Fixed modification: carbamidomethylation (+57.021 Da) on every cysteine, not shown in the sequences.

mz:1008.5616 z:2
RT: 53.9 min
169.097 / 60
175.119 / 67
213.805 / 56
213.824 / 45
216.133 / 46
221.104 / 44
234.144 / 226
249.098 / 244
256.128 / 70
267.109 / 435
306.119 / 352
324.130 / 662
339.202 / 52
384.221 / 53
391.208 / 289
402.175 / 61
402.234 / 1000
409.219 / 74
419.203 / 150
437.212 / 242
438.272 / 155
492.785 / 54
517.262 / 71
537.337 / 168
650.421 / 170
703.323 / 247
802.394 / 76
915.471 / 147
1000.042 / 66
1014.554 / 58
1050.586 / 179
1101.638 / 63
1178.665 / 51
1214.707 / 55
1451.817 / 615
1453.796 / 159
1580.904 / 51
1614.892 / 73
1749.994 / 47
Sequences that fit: {"EHGLKPGLAVVLVGEDPASK": "high"}
Mods: none
Monoisotopic mass: 2015.1051 Da
Precursor error: +1.7 ppm
Bond coverage: 11 of 19
Observed mass: 2015.109 Da
What each peak is:
* 169.097 = internal PA
* 216.133 = y_2-H2O
* 234.144 = y_2
* 249.098 = b_2-H2O
* 256.128 = internal PAS
* 267.109 = b_2
* 306.119 = b_3-H2O
* 324.130 = b_3
* 339.202 = internal PGLA
* 384.221 = y_4-H2O
* 402.234 = y_4
* 409.219 = a_4
* 419.203 = b_4-H2O
* 437.212 = b_4
* 438.272 = internal PGLAV
* 492.785 = b_10-H2O(2+)
* 517.262 = y_5
* 537.337 = internal PGLAVV
* 703.323 = y_7
* 802.394 = y_8
* 915.471 = y_9
* 1000.042 = parent-NH3(2+)
* 1014.554 = y_10
* 1101.638 = b_11
* 1451.817 = y_15
* 1614.892 = b_16
* 1749.994 = y_18

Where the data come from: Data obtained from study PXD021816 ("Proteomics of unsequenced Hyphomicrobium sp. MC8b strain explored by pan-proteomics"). The sample is from Hyphomicrobium sp. MC8b. The sample: strain: MC8b; material: cells; medium: mineral minimal medium; time: exponential phase; genome: PRJEB40967. The digesting enzyme was trypsin. Instrument: Q Exactive HF.